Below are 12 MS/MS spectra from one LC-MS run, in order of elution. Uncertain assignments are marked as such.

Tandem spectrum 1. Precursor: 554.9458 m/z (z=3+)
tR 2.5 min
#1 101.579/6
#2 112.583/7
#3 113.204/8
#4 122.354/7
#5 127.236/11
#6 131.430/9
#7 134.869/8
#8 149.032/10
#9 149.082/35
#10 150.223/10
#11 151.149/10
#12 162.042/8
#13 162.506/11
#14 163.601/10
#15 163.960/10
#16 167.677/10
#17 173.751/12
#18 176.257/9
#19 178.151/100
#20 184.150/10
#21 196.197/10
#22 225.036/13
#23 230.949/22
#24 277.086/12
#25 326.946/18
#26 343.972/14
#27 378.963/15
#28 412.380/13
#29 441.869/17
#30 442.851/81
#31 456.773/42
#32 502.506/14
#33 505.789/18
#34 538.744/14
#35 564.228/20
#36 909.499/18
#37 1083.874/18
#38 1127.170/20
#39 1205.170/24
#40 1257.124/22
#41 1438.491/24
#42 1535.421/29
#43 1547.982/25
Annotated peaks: -
ID: no reliable match

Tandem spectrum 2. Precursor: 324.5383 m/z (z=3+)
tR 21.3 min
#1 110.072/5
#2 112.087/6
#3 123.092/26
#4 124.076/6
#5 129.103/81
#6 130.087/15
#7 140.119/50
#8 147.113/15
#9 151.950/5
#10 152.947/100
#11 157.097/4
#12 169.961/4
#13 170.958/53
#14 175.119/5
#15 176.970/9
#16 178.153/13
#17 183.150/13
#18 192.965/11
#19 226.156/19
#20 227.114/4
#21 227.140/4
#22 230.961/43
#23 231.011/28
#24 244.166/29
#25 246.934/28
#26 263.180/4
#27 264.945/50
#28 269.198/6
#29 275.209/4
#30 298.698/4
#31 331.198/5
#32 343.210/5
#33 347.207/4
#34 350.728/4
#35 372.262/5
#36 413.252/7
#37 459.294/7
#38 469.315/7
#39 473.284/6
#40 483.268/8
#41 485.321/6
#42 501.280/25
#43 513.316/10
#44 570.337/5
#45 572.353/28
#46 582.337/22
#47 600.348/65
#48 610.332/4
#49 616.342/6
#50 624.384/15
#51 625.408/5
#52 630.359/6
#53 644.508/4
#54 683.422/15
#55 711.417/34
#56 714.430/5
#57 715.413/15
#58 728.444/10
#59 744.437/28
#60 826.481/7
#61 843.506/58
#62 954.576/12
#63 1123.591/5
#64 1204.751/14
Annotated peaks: 147.11: y1 | 244.17: y2 | 331.20: y3 | 744.44: y7 | 843.51: y8 | 728.44: b7 | 413.25: b8++ | 129.10: y1-H2O | 130.09: y1-NH3 | 226.16: y2-H2O | 227.14: y2-NH3 | 157.10: y3-H2O++ | 826.48: y8-NH3 | 624.38: b6-NH3 | 711.42: b7-NH3 | 343.21: internal VSR | 112.09: R-NH3 immonium
ID: KVSRVASPK
Estimated confidence: 90%
Close rivals: VSRVASPKK 5%
Different peptides fit this precursor.
Molecular formula: C42H78N14O12 | Bond coverage: 5 of 8 | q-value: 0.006 | Stretches of unproven order: S3-A6

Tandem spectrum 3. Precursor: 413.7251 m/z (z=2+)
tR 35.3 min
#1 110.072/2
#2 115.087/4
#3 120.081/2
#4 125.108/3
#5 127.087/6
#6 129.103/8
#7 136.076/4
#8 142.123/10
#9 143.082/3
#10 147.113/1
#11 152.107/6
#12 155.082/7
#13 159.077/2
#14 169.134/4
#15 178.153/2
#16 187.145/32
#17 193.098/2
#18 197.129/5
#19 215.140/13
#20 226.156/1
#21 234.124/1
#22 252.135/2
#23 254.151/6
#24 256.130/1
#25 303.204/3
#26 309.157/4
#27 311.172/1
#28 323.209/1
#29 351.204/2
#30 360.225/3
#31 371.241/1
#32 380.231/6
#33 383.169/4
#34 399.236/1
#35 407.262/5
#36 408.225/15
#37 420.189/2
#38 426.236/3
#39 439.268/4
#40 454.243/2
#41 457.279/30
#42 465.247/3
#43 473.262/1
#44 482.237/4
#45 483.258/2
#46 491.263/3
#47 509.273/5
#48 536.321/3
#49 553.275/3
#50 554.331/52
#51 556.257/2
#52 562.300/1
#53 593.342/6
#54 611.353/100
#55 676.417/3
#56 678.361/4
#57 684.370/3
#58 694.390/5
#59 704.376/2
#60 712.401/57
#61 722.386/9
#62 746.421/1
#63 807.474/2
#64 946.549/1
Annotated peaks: -
ID: no peptide assigned

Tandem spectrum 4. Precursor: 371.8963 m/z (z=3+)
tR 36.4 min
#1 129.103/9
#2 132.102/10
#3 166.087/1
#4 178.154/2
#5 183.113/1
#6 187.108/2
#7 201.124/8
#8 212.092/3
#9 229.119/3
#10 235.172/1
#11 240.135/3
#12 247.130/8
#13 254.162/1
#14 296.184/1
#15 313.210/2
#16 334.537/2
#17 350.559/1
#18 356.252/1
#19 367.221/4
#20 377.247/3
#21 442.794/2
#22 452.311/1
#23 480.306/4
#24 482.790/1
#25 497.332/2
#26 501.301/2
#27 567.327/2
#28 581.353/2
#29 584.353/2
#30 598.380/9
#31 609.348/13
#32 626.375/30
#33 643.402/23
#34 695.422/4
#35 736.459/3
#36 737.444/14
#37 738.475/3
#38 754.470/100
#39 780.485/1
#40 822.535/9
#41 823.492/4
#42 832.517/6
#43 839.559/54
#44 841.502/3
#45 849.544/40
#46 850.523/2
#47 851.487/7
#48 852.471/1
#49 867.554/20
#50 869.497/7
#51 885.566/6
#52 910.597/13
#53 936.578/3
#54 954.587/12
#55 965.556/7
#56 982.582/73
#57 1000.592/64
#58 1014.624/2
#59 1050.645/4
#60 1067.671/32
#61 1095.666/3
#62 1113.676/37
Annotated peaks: 132.10: y1 | 247.13: y2 | 313.21: b2 | 497.33: b4 | 626.38: b5 | 754.47: b6 | 867.55: b7 | 982.58: b8 | 229.12: y2-H2O | 296.18: b2-NH3 | 367.22: b3-NH3 | 480.31: b4-NH3 | 609.35: b5-NH3 | 736.46: b6-H2O | 737.44: b6-NH3 | 849.54: b7-H2O | 850.52: b7-NH3 | 965.56: b8-NH3 | 482.79: b8-H2O++ | 356.25: a3 | 598.38: a5 | 839.56: a7 | 954.59: a8 | 1113.68: precursor
ID: RRALEKIDL
Estimated confidence: 98%
Molecular formula: C48H88N16O14 | Bond coverage: 6 of 8 | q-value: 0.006 | Stretches of unproven order: A3-L4

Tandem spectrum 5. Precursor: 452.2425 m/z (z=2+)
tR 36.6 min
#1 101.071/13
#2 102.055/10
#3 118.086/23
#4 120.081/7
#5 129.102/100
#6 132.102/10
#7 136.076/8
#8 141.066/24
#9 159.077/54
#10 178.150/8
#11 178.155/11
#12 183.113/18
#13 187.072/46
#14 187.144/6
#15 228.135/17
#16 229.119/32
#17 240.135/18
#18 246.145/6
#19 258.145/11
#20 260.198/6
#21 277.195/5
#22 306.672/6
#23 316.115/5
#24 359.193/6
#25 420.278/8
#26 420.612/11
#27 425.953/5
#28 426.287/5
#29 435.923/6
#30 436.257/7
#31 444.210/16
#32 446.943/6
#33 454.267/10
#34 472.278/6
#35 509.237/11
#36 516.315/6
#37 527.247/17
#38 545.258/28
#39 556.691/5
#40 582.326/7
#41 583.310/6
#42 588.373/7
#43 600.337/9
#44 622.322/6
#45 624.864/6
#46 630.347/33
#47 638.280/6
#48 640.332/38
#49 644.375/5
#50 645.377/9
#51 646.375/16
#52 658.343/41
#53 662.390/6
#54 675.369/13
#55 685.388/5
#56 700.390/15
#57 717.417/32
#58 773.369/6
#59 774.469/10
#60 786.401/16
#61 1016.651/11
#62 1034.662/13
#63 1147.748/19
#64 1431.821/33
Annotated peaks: 118.09: y1 | 246.15: y2 | 588.37: y5 | 717.42: y6 | 187.07: b2 | 316.12: b3 | 444.21: b4 | 545.26: b5 | 658.34: b6 | 786.40: b7 | 228.14: y2-H2O | 229.12: y2-NH3 | 700.39: y6-NH3 | 527.25: b5-H2O | 640.33: b6-H2O | 159.08: a2 | 630.35: a6 | 359.19: internal EKT | 472.28: internal EKTI | 101.07: Q immonium | 102.06: E immonium
ID: GEEKTIQV
Estimated confidence: 95%
Molecular formula: C38H66N10O15 | Bond coverage: 6 of 7 | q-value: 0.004 | Stretches of unproven order: G1-E2

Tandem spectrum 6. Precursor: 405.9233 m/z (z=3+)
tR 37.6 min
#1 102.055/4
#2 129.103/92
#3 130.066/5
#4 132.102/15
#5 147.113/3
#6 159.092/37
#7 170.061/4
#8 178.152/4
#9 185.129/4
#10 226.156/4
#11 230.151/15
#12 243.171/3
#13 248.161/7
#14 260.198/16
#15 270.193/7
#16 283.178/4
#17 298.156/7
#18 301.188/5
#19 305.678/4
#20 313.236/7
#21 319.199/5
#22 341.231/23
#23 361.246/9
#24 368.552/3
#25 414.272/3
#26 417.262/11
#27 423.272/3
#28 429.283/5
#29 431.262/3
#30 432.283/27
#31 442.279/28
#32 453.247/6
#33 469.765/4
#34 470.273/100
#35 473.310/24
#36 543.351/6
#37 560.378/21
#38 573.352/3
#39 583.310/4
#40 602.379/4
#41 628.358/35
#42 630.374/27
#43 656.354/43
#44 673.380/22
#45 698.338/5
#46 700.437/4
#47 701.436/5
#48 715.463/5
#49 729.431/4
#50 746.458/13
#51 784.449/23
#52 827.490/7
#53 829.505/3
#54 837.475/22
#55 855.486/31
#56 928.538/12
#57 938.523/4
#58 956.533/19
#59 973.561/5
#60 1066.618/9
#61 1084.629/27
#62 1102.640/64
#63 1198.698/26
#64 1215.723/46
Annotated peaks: 147.11: y1 | 248.16: y2 | 473.31: y4 | 700.44: y7 | 270.19: b2 | 417.26: b3 | 573.35: b5 | 630.37: b6 | 129.10: y1-H2O | 230.15: y2-H2O | 602.38: a6
ID: RLFVGGIPKTK
Estimated confidence: 90%
Molecular formula: C57H98N16O13 | Bond coverage: 8 of 10 | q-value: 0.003 | Stretches of unproven order: R1-L2, P8-K9
Likely co-fragmented peptide: RLAEWKATKL (3+, m/z 405.91): 132.10: y1 | 260.20: y2 | 341.23: b3 | 361.25: y3 | 432.28: y4 | 470.27: b4 | 560.38: y5 | 656.35: b5 | 746.46: y6 | 784.45: b6 | 855.49: b7 | 956.53: b8 | 1084.63: b9

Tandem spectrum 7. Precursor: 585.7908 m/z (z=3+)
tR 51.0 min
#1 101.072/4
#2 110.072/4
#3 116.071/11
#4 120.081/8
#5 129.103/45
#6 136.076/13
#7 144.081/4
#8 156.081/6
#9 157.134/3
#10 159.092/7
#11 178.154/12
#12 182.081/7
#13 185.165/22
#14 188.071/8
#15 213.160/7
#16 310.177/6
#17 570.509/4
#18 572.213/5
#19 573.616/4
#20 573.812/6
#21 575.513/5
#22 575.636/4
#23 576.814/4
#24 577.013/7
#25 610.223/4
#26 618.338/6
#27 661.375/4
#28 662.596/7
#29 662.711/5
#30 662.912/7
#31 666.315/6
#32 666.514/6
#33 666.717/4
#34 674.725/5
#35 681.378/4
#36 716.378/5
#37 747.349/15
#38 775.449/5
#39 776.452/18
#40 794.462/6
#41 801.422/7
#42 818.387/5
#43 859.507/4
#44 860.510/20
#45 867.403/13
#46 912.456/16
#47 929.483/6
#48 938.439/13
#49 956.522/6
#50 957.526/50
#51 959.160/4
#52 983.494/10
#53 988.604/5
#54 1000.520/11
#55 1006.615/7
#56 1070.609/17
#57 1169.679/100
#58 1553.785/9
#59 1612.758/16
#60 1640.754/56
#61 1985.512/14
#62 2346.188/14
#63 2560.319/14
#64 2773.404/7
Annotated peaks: -
ID: no peptide assigned

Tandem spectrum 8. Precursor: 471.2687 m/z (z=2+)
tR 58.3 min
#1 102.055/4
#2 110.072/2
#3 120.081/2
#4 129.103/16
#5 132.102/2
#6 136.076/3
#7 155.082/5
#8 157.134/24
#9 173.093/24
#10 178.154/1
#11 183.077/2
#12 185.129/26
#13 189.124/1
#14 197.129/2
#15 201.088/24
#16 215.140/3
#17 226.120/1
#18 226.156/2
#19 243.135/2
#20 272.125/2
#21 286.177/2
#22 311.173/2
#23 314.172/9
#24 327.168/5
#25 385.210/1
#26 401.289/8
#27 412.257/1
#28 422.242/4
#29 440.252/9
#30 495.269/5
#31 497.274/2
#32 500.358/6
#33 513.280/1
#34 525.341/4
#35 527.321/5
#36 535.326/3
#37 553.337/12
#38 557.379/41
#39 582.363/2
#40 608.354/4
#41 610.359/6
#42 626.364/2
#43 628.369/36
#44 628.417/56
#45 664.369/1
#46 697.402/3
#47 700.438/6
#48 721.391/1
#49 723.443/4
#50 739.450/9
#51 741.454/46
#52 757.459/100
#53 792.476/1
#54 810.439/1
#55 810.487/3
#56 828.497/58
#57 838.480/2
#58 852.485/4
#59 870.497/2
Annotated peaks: 132.10: y1 | 628.37: y6 | 741.45: y7 | 870.50: y8 | 201.09: b2 | 314.17: b3 | 810.44: b8 | 497.27: y5-H2O | 610.36: y6-H2O | 723.44: y7-H2O | 852.49: y8-H2O | 183.08: b2-H2O | 173.09: a2 | 286.18: a3 | 102.06: E immonium
ID: AELLTGQPL
Estimated confidence: 45%
Close rivals: EALTPNLLA 25%
Different peptides fit this precursor.

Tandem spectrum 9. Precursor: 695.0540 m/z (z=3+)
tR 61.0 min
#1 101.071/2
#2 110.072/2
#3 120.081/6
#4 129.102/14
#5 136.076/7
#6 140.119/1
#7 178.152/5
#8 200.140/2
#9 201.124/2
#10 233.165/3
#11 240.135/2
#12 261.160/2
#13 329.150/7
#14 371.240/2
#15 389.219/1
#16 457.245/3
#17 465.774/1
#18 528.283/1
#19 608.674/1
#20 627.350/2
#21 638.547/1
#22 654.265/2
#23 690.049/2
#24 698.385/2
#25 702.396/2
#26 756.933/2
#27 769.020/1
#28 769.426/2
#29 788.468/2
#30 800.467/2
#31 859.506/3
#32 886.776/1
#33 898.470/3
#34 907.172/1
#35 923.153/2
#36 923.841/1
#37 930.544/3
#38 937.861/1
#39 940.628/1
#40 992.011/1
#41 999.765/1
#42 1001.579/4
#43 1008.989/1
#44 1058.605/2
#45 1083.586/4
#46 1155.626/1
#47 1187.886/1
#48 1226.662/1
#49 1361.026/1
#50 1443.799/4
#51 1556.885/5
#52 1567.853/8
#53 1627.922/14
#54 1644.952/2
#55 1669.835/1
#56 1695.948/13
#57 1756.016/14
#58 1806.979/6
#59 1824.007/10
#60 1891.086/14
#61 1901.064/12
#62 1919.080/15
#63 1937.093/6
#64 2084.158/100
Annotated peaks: -
ID: unassigned

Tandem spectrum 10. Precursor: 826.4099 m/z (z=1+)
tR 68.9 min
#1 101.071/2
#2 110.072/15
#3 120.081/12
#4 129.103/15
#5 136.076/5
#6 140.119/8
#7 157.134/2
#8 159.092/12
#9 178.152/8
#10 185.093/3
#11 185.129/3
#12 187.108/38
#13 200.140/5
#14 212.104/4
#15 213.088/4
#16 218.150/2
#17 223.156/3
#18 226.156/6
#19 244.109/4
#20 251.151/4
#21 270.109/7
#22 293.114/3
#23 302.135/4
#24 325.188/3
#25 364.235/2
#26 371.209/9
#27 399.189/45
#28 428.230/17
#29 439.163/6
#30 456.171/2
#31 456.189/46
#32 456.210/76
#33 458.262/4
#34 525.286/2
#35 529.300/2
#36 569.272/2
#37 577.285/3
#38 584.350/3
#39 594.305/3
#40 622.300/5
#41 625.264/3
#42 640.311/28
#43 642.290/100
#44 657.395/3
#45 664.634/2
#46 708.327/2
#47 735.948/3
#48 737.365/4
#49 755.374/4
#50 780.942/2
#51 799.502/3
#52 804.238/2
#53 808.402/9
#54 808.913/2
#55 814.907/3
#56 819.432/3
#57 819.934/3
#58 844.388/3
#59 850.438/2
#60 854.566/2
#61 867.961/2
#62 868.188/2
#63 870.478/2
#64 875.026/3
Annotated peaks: 187.11: y2 | 302.14: y3 | 399.19: y4 | 456.21: y5 | 642.29: y6 | 755.37: y7 | 185.13: b2 | 371.21: b3 | 428.23: b4 | 525.29: b5 | 640.31: b6 | 737.37: b7 | 622.30: b6-H2O | 157.13: a2 | 808.40: precursor-H2O | 185.09: internal PD-CO | 213.09: internal PD | 244.11: internal WG | 270.11: internal GPD | 456.19: internal WGPD | 159.09: W immonium
ID: ALWGPDPA
Estimated confidence: 99%
Molecular formula: C39H55N9O11 | Bond coverage: 7 of 7 | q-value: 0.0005 | Stretches of unproven order: none

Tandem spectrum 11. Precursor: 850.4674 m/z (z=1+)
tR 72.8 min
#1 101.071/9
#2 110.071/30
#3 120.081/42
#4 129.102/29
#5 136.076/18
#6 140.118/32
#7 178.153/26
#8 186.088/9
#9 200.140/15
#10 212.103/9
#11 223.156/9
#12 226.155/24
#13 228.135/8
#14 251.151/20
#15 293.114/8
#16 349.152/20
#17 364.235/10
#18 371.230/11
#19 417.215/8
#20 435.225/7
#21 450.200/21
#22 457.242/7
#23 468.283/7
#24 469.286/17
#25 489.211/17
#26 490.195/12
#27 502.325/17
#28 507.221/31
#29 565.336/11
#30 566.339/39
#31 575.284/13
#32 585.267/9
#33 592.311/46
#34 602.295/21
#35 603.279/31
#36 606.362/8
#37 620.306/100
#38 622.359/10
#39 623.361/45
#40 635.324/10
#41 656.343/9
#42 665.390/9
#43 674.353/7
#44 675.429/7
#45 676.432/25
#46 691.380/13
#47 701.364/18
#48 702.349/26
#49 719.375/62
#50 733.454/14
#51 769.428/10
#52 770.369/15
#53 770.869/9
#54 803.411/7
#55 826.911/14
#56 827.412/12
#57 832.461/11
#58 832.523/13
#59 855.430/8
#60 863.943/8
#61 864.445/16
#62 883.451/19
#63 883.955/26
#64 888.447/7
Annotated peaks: 502.33: y5 | 665.39: y6 | 186.09: b2 | 349.15: b3 | 450.20: b4 | 507.22: b5 | 620.31: b6 | 719.38: b7 | 489.21: b5-H2O | 490.20: b5-NH3 | 602.30: b6-H2O | 603.28: b6-NH3 | 701.36: b7-H2O | 702.35: b7-NH3 | 592.31: a6 | 691.38: a7 | 832.46: precursor-H2O | 371.23: internal TGIV | 435.23: internal YTGI | 136.08: Y immonium
ID: NAYTGIVL
Estimated confidence: 95%
Molecular formula: C39H63N9O12 | Bond coverage: 6 of 7 | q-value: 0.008 | Stretches of unproven order: N1-A2

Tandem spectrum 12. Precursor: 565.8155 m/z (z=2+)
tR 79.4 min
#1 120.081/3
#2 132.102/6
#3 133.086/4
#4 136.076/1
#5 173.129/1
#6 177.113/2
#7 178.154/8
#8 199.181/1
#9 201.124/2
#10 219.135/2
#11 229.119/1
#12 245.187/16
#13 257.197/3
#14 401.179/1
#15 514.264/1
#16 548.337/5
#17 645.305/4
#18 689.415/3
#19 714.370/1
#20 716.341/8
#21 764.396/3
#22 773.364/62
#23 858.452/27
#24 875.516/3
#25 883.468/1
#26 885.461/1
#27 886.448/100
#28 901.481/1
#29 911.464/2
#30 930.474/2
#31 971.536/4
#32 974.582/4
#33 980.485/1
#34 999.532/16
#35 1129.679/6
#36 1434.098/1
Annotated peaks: 132.10: y1 | 245.19: y2 | 401.18: b3 | 514.26: b4 | 645.31: b5 | 716.34: b6 | 773.36: b7 | 886.45: b8 | 999.53: b9 | 858.45: a8 | 971.54: a9 | 201.12: internal DL-CO | 229.12: internal DL
ID: REDLMAGIII
Estimated confidence: 98%
Molecular formula: C49H87N13O15S | Bond coverage: 7 of 9 | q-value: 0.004 | Stretches of unproven order: R1-D3

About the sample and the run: Species: Homo sapiens. Immunopeptidomics of the human ECN90 beta-cell line, resting or exposed to interferon-alpha, to see how the cytokine changes the HLA class I peptide repertoire. Only interferon-alpha-treated runs are present in this subset, with biological replicates split into odd and even HPLC fractions. Conditions of this sample: strain: ECN90 beta-cell line; material: pancreatic beta cells; treatment: interferon-alpha; fraction: even HPLC fractions pool. No protease digestion was performed before the peptides were measured. The instrument in this experiment was Q Exactive HF.